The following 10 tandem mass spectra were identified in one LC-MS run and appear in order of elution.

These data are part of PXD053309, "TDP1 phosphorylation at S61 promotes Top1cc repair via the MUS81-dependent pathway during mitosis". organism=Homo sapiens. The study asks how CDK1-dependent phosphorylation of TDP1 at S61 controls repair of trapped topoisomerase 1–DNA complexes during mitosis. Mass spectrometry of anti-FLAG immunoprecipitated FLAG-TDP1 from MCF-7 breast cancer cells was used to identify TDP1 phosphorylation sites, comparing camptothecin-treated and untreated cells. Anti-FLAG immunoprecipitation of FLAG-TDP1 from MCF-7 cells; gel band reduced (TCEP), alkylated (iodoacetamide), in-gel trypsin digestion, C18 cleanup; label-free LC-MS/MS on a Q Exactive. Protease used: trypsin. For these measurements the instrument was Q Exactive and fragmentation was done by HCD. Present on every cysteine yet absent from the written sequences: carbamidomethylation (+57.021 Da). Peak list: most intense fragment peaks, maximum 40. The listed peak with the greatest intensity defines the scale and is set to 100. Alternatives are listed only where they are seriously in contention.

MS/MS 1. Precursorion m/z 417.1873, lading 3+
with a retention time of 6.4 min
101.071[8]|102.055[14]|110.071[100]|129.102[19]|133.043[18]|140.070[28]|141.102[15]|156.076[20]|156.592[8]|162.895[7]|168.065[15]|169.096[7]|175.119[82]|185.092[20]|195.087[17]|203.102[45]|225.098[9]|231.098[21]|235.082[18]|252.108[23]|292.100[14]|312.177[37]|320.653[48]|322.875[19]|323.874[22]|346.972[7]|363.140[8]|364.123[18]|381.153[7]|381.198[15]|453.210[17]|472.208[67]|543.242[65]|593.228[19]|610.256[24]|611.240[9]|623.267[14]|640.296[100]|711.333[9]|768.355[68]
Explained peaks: 175.119 [y1], 312.177 [y2], 156.592 [y2^2], 472.208 [y3], 543.242 [y4], 640.296 [y5], 320.653 [y5^2], 711.333 [y6], 768.355 [y7], 453.210 [y8^2], 231.098 [b2], 610.256 [b6], 623.267 [y5-17], 593.228 [b6-17], 203.102 [a2], 141.102 [internal-AP-28], 169.096 [internal-AP], 195.087 [internal-HG], 252.108 [internal-NH], 363.140 [internal-ENH-18], 381.153 [internal-ENH], 102.055 [imm(E)], 110.071 [imm(H)], 133.043 [imm(C(cam))]
Likeliest peptide: TENHGAPACHR 99%

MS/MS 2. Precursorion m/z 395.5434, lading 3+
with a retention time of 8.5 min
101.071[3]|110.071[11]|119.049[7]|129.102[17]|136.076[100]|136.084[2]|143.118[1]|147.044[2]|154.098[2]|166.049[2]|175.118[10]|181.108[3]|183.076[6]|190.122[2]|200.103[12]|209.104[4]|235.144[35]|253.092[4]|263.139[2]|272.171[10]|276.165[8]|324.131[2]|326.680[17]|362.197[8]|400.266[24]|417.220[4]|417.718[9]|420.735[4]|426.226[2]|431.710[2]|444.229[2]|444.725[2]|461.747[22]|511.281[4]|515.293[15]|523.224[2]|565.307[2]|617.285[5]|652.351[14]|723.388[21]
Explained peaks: 175.118 [y1], 272.171 [y2], 400.266 [y3], 515.293 [y4], 652.351 [y5], 326.680 [y5^2], 723.388 [y6], 362.197 [y6^2], 426.226 [y7^2], 461.747 [y8^2], 511.281 [y9^2], 263.139 [b2], 417.220 [y7-18^2], 417.718 [y7-17^2], 444.229 [b4-18], 235.144 [a2], 181.108 [internal-AH-28], 200.103 [internal-AQ], 209.104 [internal-AH], 253.092 [internal-HD], 324.131 [internal-AHD], 101.071 [imm(Q)], 110.071 [imm(H)], 136.076 [imm(Y)]
Likeliest peptide: YVAQAHDKPR 99%

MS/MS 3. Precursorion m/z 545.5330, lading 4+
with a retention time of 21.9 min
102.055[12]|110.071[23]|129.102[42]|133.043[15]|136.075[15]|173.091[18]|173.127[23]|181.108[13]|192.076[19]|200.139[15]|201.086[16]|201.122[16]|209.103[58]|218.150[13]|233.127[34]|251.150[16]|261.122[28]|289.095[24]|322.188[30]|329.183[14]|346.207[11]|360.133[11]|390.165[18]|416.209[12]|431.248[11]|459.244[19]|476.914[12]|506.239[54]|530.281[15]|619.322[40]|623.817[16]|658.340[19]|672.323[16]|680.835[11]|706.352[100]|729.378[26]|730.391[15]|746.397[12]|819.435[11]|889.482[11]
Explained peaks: 218.150 [y2], 346.207 [y3], 506.239 [y4], 619.322 [y5], 706.352 [y6], 819.435 [y7], 209.103 [b2], 322.188 [b3], 459.244 [b4], 530.281 [b5], 658.340 [b6], 729.378 [b7], 623.817 [b11^2], 680.835 [b12^2], 129.102 [y1-18], 200.139 [y2-18], 201.122 [y2-17], 329.183 [y3-17], 672.323 [b12-17^2], 181.108 [a2], 431.248 [a4], 233.127 [internal-PY-28], 251.150 [internal-HL], 261.122 [internal-PY], 289.095 [internal-CQ], 360.133 [internal-CQA], 390.165 [internal-PYE], 102.055 [imm(E)], 110.071 [imm(H)], 133.043 [imm(C(cam))], 136.075 [imm(Y)]
Likeliest peptide: AHLHAQAKPYENISLCQAK 99%

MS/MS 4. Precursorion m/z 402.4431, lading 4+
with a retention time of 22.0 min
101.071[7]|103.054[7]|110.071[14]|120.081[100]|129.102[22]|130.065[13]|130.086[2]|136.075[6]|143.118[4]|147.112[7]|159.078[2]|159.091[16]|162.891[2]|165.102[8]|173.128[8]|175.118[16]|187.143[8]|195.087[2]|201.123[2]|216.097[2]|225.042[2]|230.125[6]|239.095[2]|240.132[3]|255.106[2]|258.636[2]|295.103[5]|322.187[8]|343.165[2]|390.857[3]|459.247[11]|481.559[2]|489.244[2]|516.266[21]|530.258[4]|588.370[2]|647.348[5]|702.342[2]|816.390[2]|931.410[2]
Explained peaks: 175.118 [y1], 322.187 [y2], 459.247 [y3], 230.125 [y3^2], 516.266 [y4], 258.636 [y4^2], 702.342 [y5], 816.390 [y6], 931.410 [y7], 530.258 [y8^2], 343.165 [y5-17^2], 195.087 [internal-GH], 216.097 [internal-SQ], 101.071 [imm(Q)], 110.071 [imm(H)], 120.081 [imm(F)], 159.091 [imm(W)]
Likeliest peptide: FQGSQKDNWGHFR 99%

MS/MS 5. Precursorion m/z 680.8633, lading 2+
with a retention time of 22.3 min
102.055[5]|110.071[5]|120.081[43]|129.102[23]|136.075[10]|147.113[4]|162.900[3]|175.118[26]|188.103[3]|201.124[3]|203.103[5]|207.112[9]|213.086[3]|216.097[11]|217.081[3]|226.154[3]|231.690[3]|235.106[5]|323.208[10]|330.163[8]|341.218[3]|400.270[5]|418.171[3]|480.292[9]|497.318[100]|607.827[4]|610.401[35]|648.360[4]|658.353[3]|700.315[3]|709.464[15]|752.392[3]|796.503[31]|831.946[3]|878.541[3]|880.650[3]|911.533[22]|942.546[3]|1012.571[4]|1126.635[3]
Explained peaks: 175.118 [y1], 400.270 [y3], 497.318 [y4], 610.401 [y5], 709.464 [y6], 796.503 [y7], 911.533 [y8], 1012.571 [y9], 1126.635 [y10], 235.106 [b2], 480.292 [y4-17], 207.112 [a2], 188.103 [internal-NT-28], 216.097 [internal-NT], 217.081 [internal-TD], 226.154 [internal-PK], 323.208 [internal-PPK], 120.081 [imm(F)]
Likeliest peptide: FSNTDSVLPPKR 99%

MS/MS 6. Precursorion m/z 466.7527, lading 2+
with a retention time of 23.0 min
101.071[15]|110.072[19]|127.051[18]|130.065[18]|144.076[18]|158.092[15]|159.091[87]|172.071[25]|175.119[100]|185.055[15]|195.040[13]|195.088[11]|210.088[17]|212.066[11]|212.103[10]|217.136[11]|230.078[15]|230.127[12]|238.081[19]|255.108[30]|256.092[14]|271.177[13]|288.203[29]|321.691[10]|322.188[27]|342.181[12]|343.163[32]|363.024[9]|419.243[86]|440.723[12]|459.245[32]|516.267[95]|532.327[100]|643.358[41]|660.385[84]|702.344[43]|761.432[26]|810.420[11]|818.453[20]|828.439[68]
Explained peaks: 175.119 [y1], 288.203 [y2], 419.243 [y3], 532.327 [y4], 660.385 [y5], 761.432 [y6], 818.453 [y7], 172.071 [b2], 158.092 [y1-17], 271.177 [y2-17], 643.358 [y5-17], 255.108 [b3-18], 256.092 [b3-17], 144.076 [a2], 101.071 [imm(Q)]
Likeliest peptide: NGTQLMIR 99%

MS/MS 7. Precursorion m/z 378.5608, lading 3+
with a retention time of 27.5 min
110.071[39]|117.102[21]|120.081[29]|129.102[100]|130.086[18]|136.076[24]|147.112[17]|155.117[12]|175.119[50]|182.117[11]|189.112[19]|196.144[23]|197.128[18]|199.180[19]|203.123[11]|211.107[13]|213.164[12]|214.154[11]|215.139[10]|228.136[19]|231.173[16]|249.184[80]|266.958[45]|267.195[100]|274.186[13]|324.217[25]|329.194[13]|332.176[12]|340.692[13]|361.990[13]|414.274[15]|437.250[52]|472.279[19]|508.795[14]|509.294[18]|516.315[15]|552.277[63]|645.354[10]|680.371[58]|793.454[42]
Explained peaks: 175.119 [y1], 274.186 [y2], 437.250 [y3], 552.277 [y4], 680.371 [y5], 340.692 [y5^2], 793.454 [y6], 228.136 [b2], 332.176 [y5-17^2], 508.795 [y8-18^2], 509.294 [y8-17^2], 211.107 [b2-17], 136.076 [imm(Y)]
Likeliest peptide: VQILKDYVR 99%

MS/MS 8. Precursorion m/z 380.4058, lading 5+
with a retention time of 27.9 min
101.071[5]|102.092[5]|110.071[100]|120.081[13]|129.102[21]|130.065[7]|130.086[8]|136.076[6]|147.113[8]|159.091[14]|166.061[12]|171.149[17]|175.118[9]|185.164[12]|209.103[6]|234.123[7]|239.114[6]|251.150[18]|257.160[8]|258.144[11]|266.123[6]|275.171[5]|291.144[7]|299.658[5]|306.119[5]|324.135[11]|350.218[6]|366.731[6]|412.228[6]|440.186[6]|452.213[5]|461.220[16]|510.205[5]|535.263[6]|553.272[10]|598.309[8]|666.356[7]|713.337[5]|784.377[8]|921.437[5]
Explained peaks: 147.113 [y1], 275.171 [y2], 412.228 [y3], 598.309 [y4], 299.658 [y4^2], 713.337 [y5], 784.377 [y6], 921.437 [y7], 461.220 [y7^2], 129.102 [y1-18], 130.086 [y1-17], 257.160 [y2-18], 258.144 [y2-17], 291.144 [y4-17^2], 452.213 [y7-18^2], 171.149 [a2], 209.103 [internal-HA], 239.114 [internal-HT], 251.150 [internal-IH], 266.123 [internal-HQ], 350.218 [internal-VIH], 440.186 [internal-HTSN], 510.205 [internal-HADW], 101.071 [imm(Q)], 110.071 [imm(H)], 159.091 [imm(W)]
Likeliest peptide: VVIHTSNLIHADWHQK 90%

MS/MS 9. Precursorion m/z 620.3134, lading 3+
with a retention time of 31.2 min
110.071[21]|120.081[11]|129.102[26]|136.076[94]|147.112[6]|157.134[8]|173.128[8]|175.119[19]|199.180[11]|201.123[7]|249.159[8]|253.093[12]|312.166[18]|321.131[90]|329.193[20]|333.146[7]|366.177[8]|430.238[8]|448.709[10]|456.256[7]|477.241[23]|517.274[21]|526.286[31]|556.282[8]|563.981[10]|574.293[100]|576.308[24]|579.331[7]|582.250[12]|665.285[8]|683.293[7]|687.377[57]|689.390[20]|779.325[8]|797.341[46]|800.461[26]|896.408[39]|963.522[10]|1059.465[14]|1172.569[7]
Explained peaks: 175.119 [y1], 329.193 [y3], 430.238 [y4], 517.274 [y5], 574.293 [y6], 687.377 [y7], 800.461 [y8], 963.522 [y9], 253.093 [b2], 366.177 [b3], 582.250 [b5], 683.293 [b6], 797.341 [b7], 896.408 [b8], 448.709 [b8^2], 1059.465 [b9], 312.166 [y3-17], 556.282 [y6-18], 665.285 [b6-18], 333.146 [b6-18^2], 779.325 [b7-18], 173.128 [internal-LS-28], 201.123 [internal-LS], 110.071 [imm(H)], 136.076 [imm(Y)]
Likeliest peptide: HDLSETNVYLIGSTPGR 99%

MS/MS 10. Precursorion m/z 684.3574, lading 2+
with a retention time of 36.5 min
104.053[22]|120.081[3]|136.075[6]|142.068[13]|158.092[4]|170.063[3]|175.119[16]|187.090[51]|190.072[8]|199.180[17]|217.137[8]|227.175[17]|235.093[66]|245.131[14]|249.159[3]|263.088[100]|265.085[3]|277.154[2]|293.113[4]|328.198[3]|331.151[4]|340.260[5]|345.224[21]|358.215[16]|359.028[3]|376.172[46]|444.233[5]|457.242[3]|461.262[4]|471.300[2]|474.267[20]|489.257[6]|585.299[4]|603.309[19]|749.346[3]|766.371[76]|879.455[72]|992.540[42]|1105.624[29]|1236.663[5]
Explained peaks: 175.119 [y1], 345.224 [y3], 474.267 [y4], 603.309 [y5], 766.371 [y6], 879.455 [y7], 992.540 [y8], 1105.624 [y9], 1236.663 [y10], 263.088 [b2], 376.172 [b3], 489.257 [b4], 158.092 [y1-17], 328.198 [y3-17], 457.242 [y4-17], 585.299 [y5-18], 749.346 [y6-17], 235.093 [a2], 461.262 [a4], 199.180 [internal-LL-28], 217.137 [internal-ML-28], 227.175 [internal-LL], 245.131 [internal-ML], 249.159 [internal-LY-28], 277.154 [internal-LY], 293.113 [internal-YE], 340.260 [internal-LLL], 358.215 [internal-MLL], 471.300 [internal-MLLL], 104.053 [imm(M)], 136.075 [imm(Y)]
Likeliest peptide: MMLLLYEEGLR 99%